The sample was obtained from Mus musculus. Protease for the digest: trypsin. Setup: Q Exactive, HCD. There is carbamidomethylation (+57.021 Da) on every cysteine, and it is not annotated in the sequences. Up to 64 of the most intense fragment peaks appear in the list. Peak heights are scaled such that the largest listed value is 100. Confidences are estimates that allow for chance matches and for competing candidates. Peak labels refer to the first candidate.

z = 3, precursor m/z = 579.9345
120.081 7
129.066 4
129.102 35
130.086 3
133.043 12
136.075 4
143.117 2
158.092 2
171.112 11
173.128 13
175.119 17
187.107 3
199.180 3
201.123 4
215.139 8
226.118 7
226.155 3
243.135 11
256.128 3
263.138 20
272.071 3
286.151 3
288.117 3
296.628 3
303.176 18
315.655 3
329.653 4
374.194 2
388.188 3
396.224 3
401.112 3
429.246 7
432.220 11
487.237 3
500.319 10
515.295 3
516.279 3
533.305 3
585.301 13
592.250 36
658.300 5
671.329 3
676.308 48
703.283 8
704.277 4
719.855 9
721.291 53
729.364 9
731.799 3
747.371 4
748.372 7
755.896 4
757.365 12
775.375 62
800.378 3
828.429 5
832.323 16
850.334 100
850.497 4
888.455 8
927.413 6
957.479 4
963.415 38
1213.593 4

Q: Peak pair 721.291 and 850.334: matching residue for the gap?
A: A residue mass of 129.043, that of glutamate (E), matches the observed gap of 129.043.

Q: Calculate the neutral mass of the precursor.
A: 1736.782 Da, i.e. (m/z − 1.00728) × 3.

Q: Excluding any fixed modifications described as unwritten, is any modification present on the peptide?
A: Yes, this peptide has a diglycine remnant of ubiquitin on K1.

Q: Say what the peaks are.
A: 175.12 [y1 +R]; 303.18 [y2 +Q]; 432.22 [y3 +E]; 592.25 [y4 +C]; 296.63 [y4²⁺]; 721.29 [y5 +E]; 850.33 [y6 +E]; 963.42 [y7 +L]; 429.25 [b3 +K[GG]SV]; 516.28 [b4 +S]; 676.31 [b5 +C]; 775.38 [b6 +V]; 388.19 [b6²⁺]; 888.46 [b7 +L]; 158.09 [y1-NH3]; 286.15 [y2-NH3]; 288.12 [y4-NH3²⁺]; 703.28 [y5-H2O]; 832.32 [y6-H2O]; 658.30 [b5-H2O]; 329.65 [b5-H2O²⁺]; 757.37 [b6-H2O]; 187.11 [SV internal]; 215.14 [LE-CO internal]; 243.14 [LE internal]; 133.04 [immonium C(cam)]

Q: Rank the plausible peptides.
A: K[GG]SVSCVLEECEQR
Match probability: 99%

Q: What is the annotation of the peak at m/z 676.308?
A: At m/z 676.308: b5, corresponding to the first 5 residues (KSVSC), charge 1+.

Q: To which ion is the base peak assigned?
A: The signal at m/z 850.334 is annotated y6: the last 6 residues (EECEQR), charge 1+.

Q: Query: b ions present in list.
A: b3, b4, b5, b6 and b7.

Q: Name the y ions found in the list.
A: y1, y2, y3, y4, y5, y6 and y7.